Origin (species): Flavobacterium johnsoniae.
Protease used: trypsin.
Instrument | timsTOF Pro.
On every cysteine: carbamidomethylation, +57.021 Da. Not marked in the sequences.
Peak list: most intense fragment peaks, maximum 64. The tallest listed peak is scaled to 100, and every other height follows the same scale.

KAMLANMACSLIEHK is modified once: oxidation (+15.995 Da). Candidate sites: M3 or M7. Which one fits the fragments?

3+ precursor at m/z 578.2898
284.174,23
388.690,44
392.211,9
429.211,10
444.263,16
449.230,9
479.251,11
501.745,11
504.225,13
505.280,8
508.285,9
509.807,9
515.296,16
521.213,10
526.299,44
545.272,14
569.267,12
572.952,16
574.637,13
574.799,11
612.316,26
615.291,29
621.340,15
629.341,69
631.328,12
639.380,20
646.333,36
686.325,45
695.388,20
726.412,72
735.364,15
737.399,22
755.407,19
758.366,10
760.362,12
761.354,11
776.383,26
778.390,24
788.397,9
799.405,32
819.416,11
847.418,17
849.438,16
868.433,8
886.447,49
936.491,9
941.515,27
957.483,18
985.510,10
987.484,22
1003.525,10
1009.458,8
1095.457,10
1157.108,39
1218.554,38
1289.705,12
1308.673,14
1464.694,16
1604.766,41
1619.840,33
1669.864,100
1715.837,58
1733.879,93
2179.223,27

Looking at b4 at 444.263, b6 at 629.341 and y10 at 1218.554, the match is with M7, not with M3. The modification lies on M7, hence KAMLANM(+15.99)ACSLIEHK.

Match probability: 99%
Peak labels: {"284.174": "y2", "388.690": "b7 2+", "444.263": "b4", "479.251": "y8 2+", "504.225": "b9 2+", "508.285": "y4-H2O", "515.296": "b5", "526.299": "y4", "612.316": "b6-NH3", "629.341": "b6", "639.380": "y5", "726.412": "y6", "758.366": "b7-H2O", "776.383": "b7", "819.416": "a8", "847.418": "b8", "868.433": "y7-H2O", "886.447": "y7", "957.483": "y8", "1218.554": "y10", "1604.766": "y14"}